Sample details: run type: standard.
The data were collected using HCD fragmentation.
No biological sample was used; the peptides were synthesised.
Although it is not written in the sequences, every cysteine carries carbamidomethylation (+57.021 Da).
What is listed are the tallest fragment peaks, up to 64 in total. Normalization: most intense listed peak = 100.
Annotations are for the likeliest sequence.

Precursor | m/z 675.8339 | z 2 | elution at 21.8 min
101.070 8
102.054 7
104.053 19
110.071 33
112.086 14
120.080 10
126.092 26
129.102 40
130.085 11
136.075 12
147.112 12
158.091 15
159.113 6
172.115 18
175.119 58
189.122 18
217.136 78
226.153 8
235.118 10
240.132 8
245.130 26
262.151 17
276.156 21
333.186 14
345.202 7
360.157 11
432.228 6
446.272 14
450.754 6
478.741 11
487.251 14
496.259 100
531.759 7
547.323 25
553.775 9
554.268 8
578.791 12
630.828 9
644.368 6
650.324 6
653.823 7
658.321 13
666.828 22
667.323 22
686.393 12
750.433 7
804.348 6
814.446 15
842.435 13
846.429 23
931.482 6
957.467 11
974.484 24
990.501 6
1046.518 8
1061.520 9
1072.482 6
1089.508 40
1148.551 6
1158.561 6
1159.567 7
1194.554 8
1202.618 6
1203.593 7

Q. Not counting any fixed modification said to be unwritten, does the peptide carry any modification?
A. None.

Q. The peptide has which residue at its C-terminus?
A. Arginine, written R.

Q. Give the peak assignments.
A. 175.12 is y1; 262.15 is y2; 333.19 is y3; 446.27 is y4; 547.32 is y5; 432.23 is y7^2; 496.26 is y8^2; 553.78 is y9^2; 245.13 is b2; 360.16 is b3; 804.35 is b6; 1089.51 is b9; 158.09 is y1-NH3; 686.39 is y6-NH3; 846.43 is y7-NH3; 974.48 is y8-NH3; 487.25 is y8-H2O^2; 1202.62 is y10-NH3; 1072.48 is b9-NH3; 1158.56 is b10-H2O; 217.14 is a2; 1061.52 is a9; 666.83 is parent-H2O^2; 667.32 is parent-NH3^2; 101.07 is imm. Q; 104.05 is imm. M; 112.09 is imm. R-NH3; 1159.57 is b10-H2O+i

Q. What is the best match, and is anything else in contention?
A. MLDQCRTLASR (confidence 99%)

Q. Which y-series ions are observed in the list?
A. y1, y2, y3, y4, y5, y7, y8 and y9.